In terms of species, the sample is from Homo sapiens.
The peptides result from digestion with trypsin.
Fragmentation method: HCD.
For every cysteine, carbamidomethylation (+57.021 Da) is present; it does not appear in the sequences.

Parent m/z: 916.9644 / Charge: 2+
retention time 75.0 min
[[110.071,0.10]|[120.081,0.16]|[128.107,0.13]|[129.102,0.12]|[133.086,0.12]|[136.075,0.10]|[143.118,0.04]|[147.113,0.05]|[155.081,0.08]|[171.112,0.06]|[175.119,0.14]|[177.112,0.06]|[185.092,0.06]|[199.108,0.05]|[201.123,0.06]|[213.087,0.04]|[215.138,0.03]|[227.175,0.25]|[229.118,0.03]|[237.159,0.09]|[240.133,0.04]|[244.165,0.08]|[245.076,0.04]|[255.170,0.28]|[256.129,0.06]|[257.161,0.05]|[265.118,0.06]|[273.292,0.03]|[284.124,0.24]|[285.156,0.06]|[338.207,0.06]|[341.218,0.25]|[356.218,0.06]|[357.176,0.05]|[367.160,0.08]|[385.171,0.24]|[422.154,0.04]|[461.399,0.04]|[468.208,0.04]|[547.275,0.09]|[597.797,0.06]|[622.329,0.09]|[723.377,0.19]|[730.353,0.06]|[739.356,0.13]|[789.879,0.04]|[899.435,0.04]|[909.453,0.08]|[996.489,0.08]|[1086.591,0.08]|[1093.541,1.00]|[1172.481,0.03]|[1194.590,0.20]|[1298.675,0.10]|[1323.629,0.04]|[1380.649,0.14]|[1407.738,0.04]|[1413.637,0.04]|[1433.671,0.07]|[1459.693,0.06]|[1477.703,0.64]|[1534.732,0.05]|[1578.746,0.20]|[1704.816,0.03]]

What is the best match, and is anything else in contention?
(ac)-LVTPGETPSWTGSGFVR (confident)

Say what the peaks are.
1093.541: y10, 1477.703: y14, 255.170: b2, 227.175: a2, 385.171: TPGE internal, 284.124: PGE internal, 1194.590: y11, 1578.746: y15, 723.377: y7, 120.081: immonium F, 1380.649: y13, 175.119: y1, 739.356: y14^2+, 128.107: a1, 547.275: y10^2+, 237.159: b2-H2O, 622.329: y6, 996.489: y9, 909.453: y8, 155.081: PG internal, 356.218: b3, 338.207: b3-H2O, 171.112: TP-CO internal, 730.353: y14-H2O^2+, 1459.693: y14-H2O, 256.129: TPG internal, 597.797: y11^2+, 185.092: PS internal, 201.123: VT internal, 257.161: y2-NH3, 199.108: TP internal, 1323.629: y12, 789.879: y15^2+

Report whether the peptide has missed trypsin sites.
Count: 0.